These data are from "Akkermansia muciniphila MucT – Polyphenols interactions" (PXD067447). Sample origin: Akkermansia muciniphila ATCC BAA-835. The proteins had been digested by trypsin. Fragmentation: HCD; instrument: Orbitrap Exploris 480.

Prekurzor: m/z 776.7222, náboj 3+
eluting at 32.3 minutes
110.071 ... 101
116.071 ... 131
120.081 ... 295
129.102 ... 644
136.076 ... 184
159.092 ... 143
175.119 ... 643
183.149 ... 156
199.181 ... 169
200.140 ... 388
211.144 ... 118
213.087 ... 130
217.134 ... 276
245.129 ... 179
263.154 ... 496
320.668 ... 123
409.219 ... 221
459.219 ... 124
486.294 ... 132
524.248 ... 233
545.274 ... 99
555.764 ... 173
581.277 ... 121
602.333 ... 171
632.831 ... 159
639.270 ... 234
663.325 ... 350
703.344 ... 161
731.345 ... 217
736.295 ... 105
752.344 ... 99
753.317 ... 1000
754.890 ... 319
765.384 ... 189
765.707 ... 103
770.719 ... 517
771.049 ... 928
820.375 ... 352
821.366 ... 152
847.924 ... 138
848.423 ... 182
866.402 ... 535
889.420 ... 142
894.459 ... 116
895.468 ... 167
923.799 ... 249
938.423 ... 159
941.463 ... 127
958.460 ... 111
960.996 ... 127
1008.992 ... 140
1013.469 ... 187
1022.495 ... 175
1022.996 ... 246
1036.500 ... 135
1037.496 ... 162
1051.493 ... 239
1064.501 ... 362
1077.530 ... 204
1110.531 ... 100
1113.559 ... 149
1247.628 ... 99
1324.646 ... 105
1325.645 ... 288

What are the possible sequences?
QRYWGEPFPIVWEDGRHR
Match confidence: near certain

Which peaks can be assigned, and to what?
110.071 (immonium H) | 120.081 (immonium F) | 136.076 (immonium Y) | 159.092 (immonium W) | 175.119 (y1) | 183.149 (internal PI-CO) | 211.144 (internal PI) | 217.134 (internal PF-CO) | 245.129 (internal PF) | 263.154 (y4(2+)) | 320.668 (y5(2+)) | 459.219 (b7(2+)) | 581.277 (b9(2+)) | 632.831 (y10(2+)) | 752.344 (y6-NH3) | 754.890 (y12(2+)) | 770.719 (parent-H2O(3+)) | 771.049 (parent-NH3(3+)) | 820.375 (b6) | 847.924 (y14(2+)) | 848.423 (y14(2+) M+1) | 938.423 (y7-NH3) | 1008.992 (b16(2+)) | 1022.495 (y16(2+)) | 1022.996 (y16(2+) M+1) | 1036.500 (y8-H2O) | 1037.496 (y8-NH3) | 1064.501 (b8) | 1247.628 (y10-NH3)

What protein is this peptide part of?
Leucine--tRNA ligase (leuS, B2UM29), residues 458 to 475.

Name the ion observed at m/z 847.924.
What appears at m/z 847.924 is y14(2+), namely the last 14 residues (GEPFPIVWEDGRHR), charge 2+.